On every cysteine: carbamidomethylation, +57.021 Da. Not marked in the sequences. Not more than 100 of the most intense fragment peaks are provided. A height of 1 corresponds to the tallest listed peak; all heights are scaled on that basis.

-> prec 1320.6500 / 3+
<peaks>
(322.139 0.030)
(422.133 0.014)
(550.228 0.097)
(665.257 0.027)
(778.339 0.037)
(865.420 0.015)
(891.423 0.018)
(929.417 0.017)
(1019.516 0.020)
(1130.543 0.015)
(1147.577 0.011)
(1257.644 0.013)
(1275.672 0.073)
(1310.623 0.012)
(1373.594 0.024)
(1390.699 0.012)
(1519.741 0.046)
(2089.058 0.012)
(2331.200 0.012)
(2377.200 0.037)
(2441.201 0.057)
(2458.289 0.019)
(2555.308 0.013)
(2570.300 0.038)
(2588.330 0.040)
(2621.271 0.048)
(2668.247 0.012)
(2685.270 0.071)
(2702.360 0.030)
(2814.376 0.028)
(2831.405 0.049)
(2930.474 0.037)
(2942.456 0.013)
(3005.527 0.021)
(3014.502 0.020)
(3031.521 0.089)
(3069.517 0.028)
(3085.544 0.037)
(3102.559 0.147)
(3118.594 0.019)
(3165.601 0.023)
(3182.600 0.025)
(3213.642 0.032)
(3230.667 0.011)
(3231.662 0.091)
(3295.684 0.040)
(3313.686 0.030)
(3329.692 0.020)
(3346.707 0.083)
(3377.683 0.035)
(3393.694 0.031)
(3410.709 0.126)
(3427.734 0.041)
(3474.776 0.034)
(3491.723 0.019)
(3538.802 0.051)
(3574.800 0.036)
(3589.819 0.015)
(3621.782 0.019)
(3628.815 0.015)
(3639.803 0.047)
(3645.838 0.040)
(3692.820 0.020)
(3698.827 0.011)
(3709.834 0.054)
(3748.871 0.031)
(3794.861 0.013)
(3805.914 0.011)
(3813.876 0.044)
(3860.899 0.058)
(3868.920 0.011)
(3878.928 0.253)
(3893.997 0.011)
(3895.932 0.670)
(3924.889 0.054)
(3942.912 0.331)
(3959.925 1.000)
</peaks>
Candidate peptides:
- SYAFNM(+15.99)KATVEDEKLQGK(+42.05)INDEDKQKILDKCNE | 0.75
- SYAFNM(+15.99)KATVEDEK(+42.05)LQGKINDEDKQKILDKCNE | 0.10
Localization is not certain.
Source protein: Heat shock cognate 71 kDa protein (HSPA8, P11142)
Taxon: Homo sapiens
Observed mass: 3958.928 Da
Matched peaks (best match): b3+ at 322.139; y3+ at 422.133; y4+ at 550.228; y5+ at 665.257; y6+ at 778.339; b8-CH4SO+ at 865.420; y7+ at 891.423; b8+ at 929.417; y8+ at 1019.516; y9-NH3+ at 1130.543; y9+ at 1147.577; y10+ at 1275.672; b12+ at 1373.594; y11+ at 1390.699; y12+ at 1519.741; y17+ at 2089.058; b21-CH4SO+ at 2377.200; b21+ at 2441.201; y20+ at 2458.289; y21-NH3+ at 2570.300; b23-CH4SO+ at 2621.271; b23-NH3+ at 2668.247; b23+ at 2685.270; y22+ at 2702.360; y23-NH3+ at 2814.376; y23+ at 2831.405; y24+ at 2930.474; b26-CH4SO+ at 3005.527; y25-NH3+ at 3014.502; y25+ at 3031.521; b26+ at 3069.517; y26-NH3+ at 3085.544; y26+ at 3102.559; b27-CH4SO+ at 3118.594; b27+ at 3182.600; y27-NH3+ at 3213.642; y27+ at 3230.667; b28+ at 3295.684; y28-CH4SO+ at 3313.686; b29-CH4SO+ at 3346.707; y28+ at 3377.683; b29-NH3+ at 3393.694; b29+ at 3410.709; y29-CH4SO+ at 3427.734; y29+ at 3491.723; b30+ at 3538.802; y30-CH4SO+ at 3574.800; y30-NH3+ at 3621.782; y31-CH4SO+ at 3645.838; y31-NH3+ at 3692.820; b31+ at 3698.827; y31+ at 3709.834; b32-CH4SO+ at 3748.871; b32-H2O+ at 3794.861; prec+ at 3959.925

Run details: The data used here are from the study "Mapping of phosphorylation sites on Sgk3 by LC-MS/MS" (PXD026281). Species: Homo sapiens. The study maps phosphorylation sites on recombinant human Sgk3 kinase purified from two expression hosts, insect Sf9 cells and human HEK 293T cells, to check stimulation loop, turn motif and hydrophobic motif phosphorylation. Each purified protein was digested with GluC and analysed by LC-MS/MS. Peptides were produced with Glu-C as the protease. Data were collected on Q Exactive. Peaks come from MaxQuant's processed lists, in which most multiply charged fragments are given as 1+.